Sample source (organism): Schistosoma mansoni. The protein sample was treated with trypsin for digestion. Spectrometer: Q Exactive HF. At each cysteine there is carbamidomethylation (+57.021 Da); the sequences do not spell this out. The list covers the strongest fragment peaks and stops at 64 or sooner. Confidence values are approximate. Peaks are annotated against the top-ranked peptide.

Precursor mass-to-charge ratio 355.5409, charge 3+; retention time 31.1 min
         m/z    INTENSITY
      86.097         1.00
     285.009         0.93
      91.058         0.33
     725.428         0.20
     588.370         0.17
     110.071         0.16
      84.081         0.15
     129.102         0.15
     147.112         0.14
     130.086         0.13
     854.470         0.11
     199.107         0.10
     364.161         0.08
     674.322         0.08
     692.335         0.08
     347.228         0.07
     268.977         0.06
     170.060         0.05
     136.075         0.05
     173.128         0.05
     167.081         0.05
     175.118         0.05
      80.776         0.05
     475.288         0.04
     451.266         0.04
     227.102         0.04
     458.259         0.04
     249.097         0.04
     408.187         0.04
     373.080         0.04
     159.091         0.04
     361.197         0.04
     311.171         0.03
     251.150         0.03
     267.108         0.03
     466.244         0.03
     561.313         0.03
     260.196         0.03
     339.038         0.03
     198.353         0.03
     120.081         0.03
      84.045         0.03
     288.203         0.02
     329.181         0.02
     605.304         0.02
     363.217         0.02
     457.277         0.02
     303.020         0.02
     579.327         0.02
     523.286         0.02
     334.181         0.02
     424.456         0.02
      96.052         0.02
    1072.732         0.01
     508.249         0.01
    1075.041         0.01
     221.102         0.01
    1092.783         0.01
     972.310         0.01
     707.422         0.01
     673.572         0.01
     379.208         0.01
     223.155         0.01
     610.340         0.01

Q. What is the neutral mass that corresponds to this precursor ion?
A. 1063.601 Da, the result of (m/z minus 1.00728) times 3.

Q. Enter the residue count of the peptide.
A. It contains 9 residues.

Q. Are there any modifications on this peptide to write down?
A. No modification to report.

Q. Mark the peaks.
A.
y1 147.112
y2 260.196
y3 347.228
y4 475.288
y5 588.370
y6 725.428
y6^2+ 363.217
y7 854.470
y1-18 129.102
y1-17 130.086
y4-18 457.277
y4-17 458.259
y6-18 707.422
int PE-28 199.107
int HL-28 223.155
int PE 227.102
int EH-18 249.097
int HL 251.150
int EH 267.108
int LQS-18 311.171
int LQS 329.181
int PEH 364.161
int HLQ 379.208
int EHLQ 508.249
int PEHLQ 605.304
int PEHLQS 692.335
imm E-18 84.045
imm K-17 84.081
imm L/I 86.097
imm H 110.071

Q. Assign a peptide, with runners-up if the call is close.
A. LPEHLQSIK - 99%

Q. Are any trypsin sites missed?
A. The peptide contains none.

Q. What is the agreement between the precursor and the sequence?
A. A theoretical m/z of 355.5415 puts the error at -1.6 ppm.

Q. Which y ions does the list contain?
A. y1, y2, y3, y4, y5, y6 and y7.

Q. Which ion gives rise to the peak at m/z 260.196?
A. m/z 260.196 represents y2, namely the last 2 residues (IK), charge 1+.